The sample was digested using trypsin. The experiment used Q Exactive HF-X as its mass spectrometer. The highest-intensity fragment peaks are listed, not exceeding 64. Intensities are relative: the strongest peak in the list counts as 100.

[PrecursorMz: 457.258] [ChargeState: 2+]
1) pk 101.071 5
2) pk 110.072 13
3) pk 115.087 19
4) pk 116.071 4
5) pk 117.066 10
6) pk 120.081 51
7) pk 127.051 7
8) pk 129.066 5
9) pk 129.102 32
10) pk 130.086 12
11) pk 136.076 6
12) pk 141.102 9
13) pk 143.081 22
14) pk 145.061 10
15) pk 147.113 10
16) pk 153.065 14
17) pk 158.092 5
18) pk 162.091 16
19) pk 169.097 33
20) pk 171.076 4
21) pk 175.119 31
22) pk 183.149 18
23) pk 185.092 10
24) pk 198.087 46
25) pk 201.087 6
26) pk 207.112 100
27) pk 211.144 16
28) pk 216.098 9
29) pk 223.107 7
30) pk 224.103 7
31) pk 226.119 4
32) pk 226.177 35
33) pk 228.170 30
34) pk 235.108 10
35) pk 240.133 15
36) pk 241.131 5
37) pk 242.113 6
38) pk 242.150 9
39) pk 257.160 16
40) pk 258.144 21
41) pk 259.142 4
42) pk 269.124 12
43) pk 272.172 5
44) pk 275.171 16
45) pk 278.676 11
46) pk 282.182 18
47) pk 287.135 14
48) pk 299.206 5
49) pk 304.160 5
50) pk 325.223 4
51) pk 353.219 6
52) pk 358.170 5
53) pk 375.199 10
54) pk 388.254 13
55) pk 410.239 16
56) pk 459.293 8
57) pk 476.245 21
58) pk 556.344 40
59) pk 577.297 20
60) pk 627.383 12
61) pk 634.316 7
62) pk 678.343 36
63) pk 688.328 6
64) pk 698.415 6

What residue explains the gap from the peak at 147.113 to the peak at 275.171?
Gap of 128.058 observed, consistent with residue mass 128.059 for glutamine (Q).

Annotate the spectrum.
101.07 [imm Q]; 117.07 [a2+]; 127.05 [b2-H2O+]; 129.10 [y1-H2O+]; 130.09 [y1-NH3+]; 145.06 [b2+]; 147.11 [y1+]; 198.09 [b3-H2O+]; 216.10 [b3+]; 240.13 [int. AAP]; 257.16 [y2-H2O+]; 258.14 [y2-NH3+]; 259.14 [a4+]; 269.12 [b4-H2O+]; 275.17 [y2+]; 278.68 [y5++]; 282.18 [int. PAL]; 287.14 [b4+]; 353.22 [int. APAL]; 358.17 [b5+]; 388.25 [y3+]; 410.24 [int. PALQ]; 459.29 [y4+]; 556.34 [y5+]; 627.38 [y6+]; 698.42 [y7+]

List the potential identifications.
GSAAAPALQK
Match confidence: near certain

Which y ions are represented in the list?
y1, y2, y3, y4, y5, y6 and y7.

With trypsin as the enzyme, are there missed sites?
None were missed.

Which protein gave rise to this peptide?
Tryptophan--tRNA ligase, mitochondrial (WARS2, Q9UGM6), residues 22 to 31.

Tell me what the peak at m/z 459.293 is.
Identity of m/z 459.293: y4+ - the last 4 residues (ALQK), charge 1+.